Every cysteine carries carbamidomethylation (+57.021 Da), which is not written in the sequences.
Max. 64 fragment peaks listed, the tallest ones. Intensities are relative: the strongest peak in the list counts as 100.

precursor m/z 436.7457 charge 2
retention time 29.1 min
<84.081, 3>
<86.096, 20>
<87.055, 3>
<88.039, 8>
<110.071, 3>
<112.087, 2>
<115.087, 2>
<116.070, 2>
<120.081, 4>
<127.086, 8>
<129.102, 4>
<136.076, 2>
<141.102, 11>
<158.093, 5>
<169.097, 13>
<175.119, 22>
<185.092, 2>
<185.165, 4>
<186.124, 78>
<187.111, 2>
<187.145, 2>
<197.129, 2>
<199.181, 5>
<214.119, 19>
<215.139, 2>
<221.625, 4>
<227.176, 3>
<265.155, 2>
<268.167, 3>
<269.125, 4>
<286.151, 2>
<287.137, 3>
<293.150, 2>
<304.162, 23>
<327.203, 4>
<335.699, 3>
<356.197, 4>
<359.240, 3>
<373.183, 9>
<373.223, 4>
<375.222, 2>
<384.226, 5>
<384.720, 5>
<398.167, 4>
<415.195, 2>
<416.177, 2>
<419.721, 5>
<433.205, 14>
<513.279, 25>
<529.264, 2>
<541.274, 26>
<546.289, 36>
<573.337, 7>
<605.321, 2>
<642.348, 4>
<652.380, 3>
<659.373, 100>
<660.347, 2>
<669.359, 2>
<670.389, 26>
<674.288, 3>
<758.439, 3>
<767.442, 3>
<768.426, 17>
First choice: NVLLEER, confident, 99%
Formula: C37H65N11O13 | Intensity explained: 59% | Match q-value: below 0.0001 | Protein: Signal recognition particle receptor alpha subunit (TGME49_280610, A0A125YKT3) | Residues: 34-40 | Observed mass: 871.477 Da | Residues whose order the peaks leave open: none
Fragment ions: 659.373 -> y5, 186.124 -> a2, 546.289 -> y4, 304.162 -> y2, 175.119 -> y1, 86.096 -> immonium L/I, 214.119 -> b2, 433.205 -> y3, 158.093 -> y1-NH3, 199.181 -> int(LL-CO), 327.203 -> b3, 642.348 -> y5-NH3, 227.176 -> int(LL), 287.137 -> y2-NH3, 758.439 -> y6, 87.055 -> a1, 112.087 -> immonium R-NH3, 415.195 -> y3-H2O, 529.264 -> y4-NH3, 416.177 -> y3-NH3, 286.151 -> y2-H2O
Looks chimeric with: RESPAPPSLPTR/3 at m/z 436.57, with 373.183 -> b3, 373.223 -> y3, 541.274 -> b5, 573.337 -> y5, 670.389 -> y6, 767.442 -> y7

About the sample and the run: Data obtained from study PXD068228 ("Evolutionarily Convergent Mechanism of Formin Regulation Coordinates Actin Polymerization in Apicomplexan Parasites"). The sample under study is from Toxoplasma gondii ME49. Conditions of this sample: strain: ME49; extract: in-gel tryptic digest. Protein digestion was performed with trypsin. Recorded on Orbitrap Eclipse.